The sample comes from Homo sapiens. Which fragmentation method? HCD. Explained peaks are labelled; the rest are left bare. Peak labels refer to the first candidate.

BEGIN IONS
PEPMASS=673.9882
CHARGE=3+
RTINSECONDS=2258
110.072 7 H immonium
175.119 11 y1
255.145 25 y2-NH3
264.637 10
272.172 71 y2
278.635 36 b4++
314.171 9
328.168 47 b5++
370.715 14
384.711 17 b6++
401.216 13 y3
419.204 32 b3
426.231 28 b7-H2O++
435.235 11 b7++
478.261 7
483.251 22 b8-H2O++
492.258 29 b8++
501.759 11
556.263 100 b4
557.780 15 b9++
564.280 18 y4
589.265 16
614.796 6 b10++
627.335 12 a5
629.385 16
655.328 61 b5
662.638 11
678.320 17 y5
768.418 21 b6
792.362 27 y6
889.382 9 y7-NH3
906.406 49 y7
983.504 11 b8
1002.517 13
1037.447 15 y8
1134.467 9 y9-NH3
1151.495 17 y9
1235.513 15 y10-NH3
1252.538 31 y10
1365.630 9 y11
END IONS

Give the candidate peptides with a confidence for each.
RFDHVITNMNNNYEPR - high

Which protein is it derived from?
Complement C1q subcomponent subunit B (C1QB, P02746), residues 141 to 156.

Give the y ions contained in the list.
y1, y2, y3, y4, y5, y6, y7, y8, y9, y10 and y11.

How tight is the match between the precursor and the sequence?
Calculated m/z 673.9866 implies an error of +2.3 ppm.